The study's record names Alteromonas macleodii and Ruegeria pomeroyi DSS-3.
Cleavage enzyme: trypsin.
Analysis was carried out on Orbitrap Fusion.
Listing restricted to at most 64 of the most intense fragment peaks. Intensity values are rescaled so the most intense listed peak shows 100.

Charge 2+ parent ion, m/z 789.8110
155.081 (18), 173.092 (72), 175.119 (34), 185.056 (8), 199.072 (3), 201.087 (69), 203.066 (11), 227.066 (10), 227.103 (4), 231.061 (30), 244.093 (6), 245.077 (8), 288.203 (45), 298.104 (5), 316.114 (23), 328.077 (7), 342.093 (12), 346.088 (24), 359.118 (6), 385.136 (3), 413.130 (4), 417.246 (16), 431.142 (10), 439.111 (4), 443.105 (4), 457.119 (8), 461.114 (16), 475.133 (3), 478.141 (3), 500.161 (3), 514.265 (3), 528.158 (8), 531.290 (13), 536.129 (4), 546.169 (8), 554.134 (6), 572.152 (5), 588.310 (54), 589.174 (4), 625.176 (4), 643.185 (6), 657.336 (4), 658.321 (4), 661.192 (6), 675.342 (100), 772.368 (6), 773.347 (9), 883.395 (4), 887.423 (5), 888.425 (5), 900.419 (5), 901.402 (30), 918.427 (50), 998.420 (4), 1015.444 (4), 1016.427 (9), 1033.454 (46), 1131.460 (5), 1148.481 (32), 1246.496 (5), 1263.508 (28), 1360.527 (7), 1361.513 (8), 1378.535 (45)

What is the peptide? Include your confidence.
* AEDDDDQDSGNELR [99%]

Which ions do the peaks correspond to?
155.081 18 unassigned
173.092 72 a2
175.119 34 y1
185.056 8 DS-H2O internal
199.072 3 unassigned
201.087 69 b2
203.066 11 DS internal
227.066 10 ED-H2O internal
227.103 4 unassigned
231.061 30 DD internal
244.093 6 DQ internal
245.077 8 ED internal
288.203 45 y2
298.104 5 b3-H2O
316.114 23 b3
328.077 7 unassigned
342.093 12 unassigned
346.088 24 DDD internal
359.118 6 DDQ internal
385.136 3 unassigned
413.130 4 b4-H2O
417.246 16 y3
431.142 10 b4
439.111 4 unassigned
443.105 4 unassigned
457.119 8 unassigned
461.114 16 DDDD internal
475.133 3 EDDD internal
478.141 3 unassigned
500.161 3 unassigned
514.265 3 y4-NH3
528.158 8 b5-H2O
531.290 13 y4
536.129 4 unassigned
546.169 8 b5
554.134 6 unassigned
572.152 5 unassigned
588.310 54 y5
589.174 4 unassigned
625.176 4 unassigned
643.185 6 b6-H2O
657.336 4 y6-H2O
658.321 4 y6-NH3
661.192 6 b6
675.342 100 y6
772.368 6 unassigned
773.347 9 y7-NH3
883.395 4 unassigned
887.423 5 unassigned
888.425 5 unassigned
900.419 5 y8-H2O
901.402 30 y8-NH3
918.427 50 y8
998.420 4 unassigned
1015.444 4 y9-H2O
1016.427 9 y9-NH3
1033.454 46 y9
1131.460 5 y10-NH3
1148.481 32 y10
1246.496 5 unassigned
1263.508 28 y11
1360.527 7 y12-H2O
1361.513 8 y12-NH3
1378.535 45 y12

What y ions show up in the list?
y1, y2, y3, y4, y5, y6, y8, y9, y10, y11 and y12.

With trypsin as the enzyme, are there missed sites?
Missed sites: 0.

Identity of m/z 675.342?
Ion: y6. m/z: 675.342. Corresponds to the last 6 residues (SGNELR), charge 1+.

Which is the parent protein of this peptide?
DNA-binding protein HU, putative (SPO2612, Q5LQ84, Ruegeria pomeroyi), residues 62 to 75.